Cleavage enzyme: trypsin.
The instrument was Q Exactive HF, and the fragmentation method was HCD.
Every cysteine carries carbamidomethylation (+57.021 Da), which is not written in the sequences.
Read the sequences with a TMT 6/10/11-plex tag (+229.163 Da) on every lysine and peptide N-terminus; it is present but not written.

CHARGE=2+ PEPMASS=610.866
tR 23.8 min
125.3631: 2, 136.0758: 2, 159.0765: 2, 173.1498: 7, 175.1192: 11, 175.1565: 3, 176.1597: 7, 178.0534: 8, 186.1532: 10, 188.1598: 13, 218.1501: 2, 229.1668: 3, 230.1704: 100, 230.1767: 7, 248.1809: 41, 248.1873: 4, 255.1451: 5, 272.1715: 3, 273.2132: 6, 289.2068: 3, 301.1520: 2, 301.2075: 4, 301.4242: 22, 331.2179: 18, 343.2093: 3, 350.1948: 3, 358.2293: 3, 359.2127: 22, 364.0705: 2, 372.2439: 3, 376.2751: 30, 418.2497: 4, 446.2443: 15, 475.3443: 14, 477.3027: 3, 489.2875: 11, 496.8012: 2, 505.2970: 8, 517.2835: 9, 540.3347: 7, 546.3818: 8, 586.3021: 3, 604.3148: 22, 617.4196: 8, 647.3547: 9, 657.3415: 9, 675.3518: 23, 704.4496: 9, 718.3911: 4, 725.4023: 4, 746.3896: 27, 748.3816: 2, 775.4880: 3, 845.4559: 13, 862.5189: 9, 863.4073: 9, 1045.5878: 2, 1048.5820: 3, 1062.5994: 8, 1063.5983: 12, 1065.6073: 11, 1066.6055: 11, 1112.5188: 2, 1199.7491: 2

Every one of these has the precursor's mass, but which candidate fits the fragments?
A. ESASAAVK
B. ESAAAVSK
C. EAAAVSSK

A.

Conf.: 99%
Peaks accounted for: 230.1704 [cleaved tag] | 376.2751 [y1] | 746.3896 [b6] | 675.3518 [b5] | 604.3148 [b4] | 359.2127 [b1] | 331.2179 [a1] | 446.2443 [b2] | 475.3443 [y2] | 845.4559 [b7] | 489.2875 [a3] | 704.4496 [y5] | 647.3547 [a5] | 862.5189 [y7] | 517.2835 [b3] | 657.3415 [b5-H2O] | 546.3818 [y3] | 617.4196 [y4] | 418.2497 [a2] | 718.3911 [a6] | 775.4880 [y6] | 586.3021 [b4-H2O] | 301.1520 [int ASAA] | 159.0765 [int SA]